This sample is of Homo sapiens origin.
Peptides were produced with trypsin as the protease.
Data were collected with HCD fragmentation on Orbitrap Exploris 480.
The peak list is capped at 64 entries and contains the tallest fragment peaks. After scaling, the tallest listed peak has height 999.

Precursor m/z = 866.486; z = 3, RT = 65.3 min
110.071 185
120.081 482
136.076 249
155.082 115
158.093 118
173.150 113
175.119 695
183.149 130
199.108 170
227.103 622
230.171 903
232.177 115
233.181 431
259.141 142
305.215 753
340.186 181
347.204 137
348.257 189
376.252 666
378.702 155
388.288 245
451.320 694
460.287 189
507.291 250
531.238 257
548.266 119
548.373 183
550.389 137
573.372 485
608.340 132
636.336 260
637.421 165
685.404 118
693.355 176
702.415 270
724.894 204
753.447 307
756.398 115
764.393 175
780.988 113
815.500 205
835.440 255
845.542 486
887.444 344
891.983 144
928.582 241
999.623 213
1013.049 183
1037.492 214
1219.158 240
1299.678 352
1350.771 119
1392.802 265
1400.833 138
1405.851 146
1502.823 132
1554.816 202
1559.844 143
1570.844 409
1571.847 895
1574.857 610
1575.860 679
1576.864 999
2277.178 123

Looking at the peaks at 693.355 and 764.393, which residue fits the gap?
The difference is 71.038, which corresponds to alanine (A), residue mass 71.037.

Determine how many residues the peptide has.
It has 19 residues.

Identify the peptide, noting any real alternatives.
[+304.2071]-AMEGAGTDEK[+304.2071]ALIEILATR (0.99)

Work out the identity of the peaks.
whole tag = 305.215 | y1 = 175.119 | b1 = 376.252 | y5 = 573.372 | y6 = 702.415 | b3 = 636.336 | b11++ = 835.440 | b2 = 507.291 | y8 = 928.582 | b8 = 1037.492 | y9 = 999.623 | y7 = 815.500 | a1 = 348.257 | y4 = 460.287 | b14++ = 1013.049 | b4 = 693.355 | b5 = 764.393 | b12++ = 891.983 | y2-NH3 = 259.141 | y3 = 347.204 | a3 = 608.340 | y1-NH3 = 158.093 | y11++ = 780.988

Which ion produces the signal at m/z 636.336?
Peak at m/z 636.336, assigned b3: the first 3 residues (AME), charge 1+.

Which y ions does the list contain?
y1, y3, y4, y5, y6, y7, y8, y9 and y11.